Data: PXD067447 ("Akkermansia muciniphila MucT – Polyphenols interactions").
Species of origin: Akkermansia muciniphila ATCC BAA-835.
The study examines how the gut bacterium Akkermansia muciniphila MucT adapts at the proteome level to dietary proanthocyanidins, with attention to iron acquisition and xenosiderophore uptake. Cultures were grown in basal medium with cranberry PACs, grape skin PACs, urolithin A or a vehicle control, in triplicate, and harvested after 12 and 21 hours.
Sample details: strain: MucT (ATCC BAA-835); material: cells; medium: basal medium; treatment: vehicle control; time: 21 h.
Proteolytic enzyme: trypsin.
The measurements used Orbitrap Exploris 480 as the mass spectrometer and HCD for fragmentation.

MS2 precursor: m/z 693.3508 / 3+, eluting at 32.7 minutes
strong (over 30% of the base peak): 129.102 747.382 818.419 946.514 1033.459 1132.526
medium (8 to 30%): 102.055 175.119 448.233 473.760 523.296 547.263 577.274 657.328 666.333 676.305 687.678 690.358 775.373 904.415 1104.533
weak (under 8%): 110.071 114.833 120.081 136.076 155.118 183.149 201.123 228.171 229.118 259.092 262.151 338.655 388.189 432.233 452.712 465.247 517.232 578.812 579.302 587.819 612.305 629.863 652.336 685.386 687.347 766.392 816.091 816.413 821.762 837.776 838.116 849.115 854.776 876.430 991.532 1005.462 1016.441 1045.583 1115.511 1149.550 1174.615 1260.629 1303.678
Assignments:
102.055 → immonium E
120.081 → immonium F
175.119 → y1
201.123 → internal-EV-CO
228.171 → internal-VK
229.118 → internal-EV
259.092 → internal-EE
338.655 → b5++
388.189 → b6++
432.233 → b3
448.233 → y4
452.712 → b7++
465.247 → y9-NH3++
473.760 → y9++
517.232 → b8++
523.296 → y10++
547.263 → b4
577.274 → y5
578.812 → y11-H2O++
579.302 → y11-NH3++
587.819 → y11++
652.336 → y12++
657.328 → b11-H2O++
666.333 → b11++
676.305 → b5
687.347 → precursor-H2O+++
687.678 → precursor-NH3+++
690.358 → y6
747.382 → y7
766.392 → y14++
775.373 → b6
818.419 → y8
904.415 → b7
946.514 → y9
1005.462 → a8
1033.459 → b8
1045.583 → y10
1104.533 → a9
1132.526 → b9
1174.615 → y11
1260.629 → b10
1303.678 → y12
Proposed sequence: RFQDEVEEVKAGLECGIR (prob. 0.99)
Elemental formula: C88H144N26O30S
Precursor mass error: +2.1 ppm
Explained intensity: 81%
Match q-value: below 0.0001
Protein: Translation initiation factor IF-2 (infB, B2UQQ3)
Stretches of unproven order: R1-Q3, C15-I17